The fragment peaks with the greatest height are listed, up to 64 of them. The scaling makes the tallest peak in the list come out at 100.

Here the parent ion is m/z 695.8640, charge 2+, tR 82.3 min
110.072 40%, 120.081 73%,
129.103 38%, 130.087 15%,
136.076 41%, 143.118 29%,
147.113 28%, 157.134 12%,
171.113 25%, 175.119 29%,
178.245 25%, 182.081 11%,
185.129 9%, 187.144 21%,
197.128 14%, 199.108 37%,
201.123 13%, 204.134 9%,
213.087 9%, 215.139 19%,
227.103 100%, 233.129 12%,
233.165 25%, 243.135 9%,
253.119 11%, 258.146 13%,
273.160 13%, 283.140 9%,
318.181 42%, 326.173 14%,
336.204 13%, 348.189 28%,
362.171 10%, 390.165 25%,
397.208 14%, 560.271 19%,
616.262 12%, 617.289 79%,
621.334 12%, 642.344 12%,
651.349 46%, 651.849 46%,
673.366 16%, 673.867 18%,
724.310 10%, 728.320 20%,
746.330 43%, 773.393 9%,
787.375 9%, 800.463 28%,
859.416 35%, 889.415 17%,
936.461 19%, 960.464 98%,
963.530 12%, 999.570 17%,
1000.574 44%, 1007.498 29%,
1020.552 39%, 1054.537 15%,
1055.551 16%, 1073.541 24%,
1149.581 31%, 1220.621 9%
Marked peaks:
- y10+, 960.464
- y7+, 617.289
- imm. F, 120.081
- y8+, 746.330
- b3+, 318.181
- y1-H2O+, 129.103
- y9+, 859.416
- a2+, 143.118
- y4+, 348.189
- y1+, 147.113
- b2+, 171.113
- y11+, 1073.541
- y8-H2O+, 728.320
- y6+, 560.271
- y1-NH3+, 130.087
- int(LEGP), 397.208
- y2+, 204.134
- y12+, 1220.621
Possible sequences:
1) GLFITLEGPDGSGK (confident, 99%)
PTMs: none
Formula: C62H99N15O21
Monoisotopic mass: 1389.7140 Da
Error: -0.4 ppm
Bonds covered: 10 of 13
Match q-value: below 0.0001
Order not fixed by the main ion series: G1-L2, P9-D10, G11-S12

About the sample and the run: The sample material stems from Moorella thermoacetica ATCC 39073. The sample: strain: ATCC 39073. For digestion, trypsin was used. Fragmentation by HCD; spectra measured on Orbitrap Fusion Lumos.